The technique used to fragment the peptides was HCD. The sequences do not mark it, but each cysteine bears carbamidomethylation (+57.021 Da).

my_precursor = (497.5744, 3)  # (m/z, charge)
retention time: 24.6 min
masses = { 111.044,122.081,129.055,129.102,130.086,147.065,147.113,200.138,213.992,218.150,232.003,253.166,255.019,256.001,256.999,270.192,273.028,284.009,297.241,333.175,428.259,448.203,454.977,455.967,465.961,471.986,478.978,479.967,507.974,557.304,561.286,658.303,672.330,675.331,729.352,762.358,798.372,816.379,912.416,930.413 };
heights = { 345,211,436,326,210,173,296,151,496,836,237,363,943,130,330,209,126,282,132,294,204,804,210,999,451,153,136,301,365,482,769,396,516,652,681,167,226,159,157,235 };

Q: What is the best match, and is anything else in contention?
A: [Acetyl]-VKTGEDGSNLDDAK
Reliability: 0.90
Other possibilities: none close

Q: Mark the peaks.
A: 147.113 y(1) | 218.150 y(2) | 333.175 y(3) | 448.203 y(4) | 561.286 y(5) | 675.331 y(6) | 762.358 y(7) | 672.330 b(6) | 729.352 b(7) | 816.379 b(8) | 930.413 b(9) | 129.102 y(1)-H2O | 130.086 y(1)-NH3 | 200.138 y(2)-H2O | 658.303 y(6)-NH3 | 798.372 b(8)-H2O | 912.416 b(9)-H2O

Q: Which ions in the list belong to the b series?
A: b6, b7, b8 and b9.

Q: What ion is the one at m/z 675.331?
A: m/z 675.331: y(6), the last 6 residues (NLDDAK), charge 1+.

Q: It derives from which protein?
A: Fanconi anemia group E protein (FANCE, Q9HB96), residues 259 to 272.

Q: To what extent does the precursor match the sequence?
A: Expected m/z 497.5705; deviation +7.9 ppm.